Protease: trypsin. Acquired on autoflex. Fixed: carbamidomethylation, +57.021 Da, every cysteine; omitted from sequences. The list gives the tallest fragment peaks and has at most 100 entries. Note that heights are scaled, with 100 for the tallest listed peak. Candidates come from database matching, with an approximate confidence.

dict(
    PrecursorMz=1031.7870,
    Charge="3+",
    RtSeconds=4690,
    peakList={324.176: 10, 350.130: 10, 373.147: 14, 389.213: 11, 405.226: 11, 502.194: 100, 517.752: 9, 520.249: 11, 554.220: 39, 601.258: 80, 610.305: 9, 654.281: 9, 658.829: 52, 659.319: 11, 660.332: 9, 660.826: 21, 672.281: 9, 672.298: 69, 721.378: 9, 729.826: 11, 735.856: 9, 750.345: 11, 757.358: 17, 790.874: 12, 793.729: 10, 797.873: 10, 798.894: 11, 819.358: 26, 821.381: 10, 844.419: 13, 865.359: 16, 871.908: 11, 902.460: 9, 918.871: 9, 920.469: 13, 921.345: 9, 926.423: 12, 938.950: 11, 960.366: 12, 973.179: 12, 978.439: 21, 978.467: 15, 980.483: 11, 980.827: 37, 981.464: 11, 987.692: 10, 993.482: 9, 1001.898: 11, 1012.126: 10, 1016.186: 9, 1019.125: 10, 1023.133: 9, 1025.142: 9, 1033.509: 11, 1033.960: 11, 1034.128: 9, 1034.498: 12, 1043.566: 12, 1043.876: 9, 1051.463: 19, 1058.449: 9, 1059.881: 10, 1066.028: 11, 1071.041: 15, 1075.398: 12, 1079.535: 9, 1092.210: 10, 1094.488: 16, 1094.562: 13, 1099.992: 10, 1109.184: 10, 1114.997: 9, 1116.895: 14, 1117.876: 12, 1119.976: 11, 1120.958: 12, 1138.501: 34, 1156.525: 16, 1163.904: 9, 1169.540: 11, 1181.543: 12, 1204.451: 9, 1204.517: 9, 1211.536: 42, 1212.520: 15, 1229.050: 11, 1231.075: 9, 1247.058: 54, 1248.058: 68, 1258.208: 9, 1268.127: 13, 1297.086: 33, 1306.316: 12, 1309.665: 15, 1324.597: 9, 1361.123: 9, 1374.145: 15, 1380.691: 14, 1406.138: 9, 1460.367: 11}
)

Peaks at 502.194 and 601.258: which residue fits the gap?
gap=99.064; residue=valine (V); residue mass=99.068

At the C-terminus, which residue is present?
Arginine, i.e. R.

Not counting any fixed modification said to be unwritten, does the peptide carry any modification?
Yes, it has cyclisation to pyroglutamate on the N-terminus.

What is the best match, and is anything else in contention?
[-17.0265]-QNFEVAFSSAETHADCPQLLDTEDMVR (prob. 99%)

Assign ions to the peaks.
405.226 y3 | 520.249 y4 | 750.345 y6 | 865.359 y7 | 978.467 y8 | 610.305 y10^2 | 658.829 y11^2 | 1094.488 y19^2 | 1211.536 y21^2 | 1247.058 y22^2 | 1361.123 y24^2 | 373.147 b3 | 502.194 b4 | 601.258 b5 | 672.298 b6 | 819.358 b7 | 1001.898 b18^2 | 1058.449 b19^2 | 1114.997 b20^2 | 729.826 y12-H2O^2 | 654.281 b6-H2O

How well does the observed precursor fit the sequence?
By calculation the m/z is 1031.7903, which means an error of -3.2 ppm.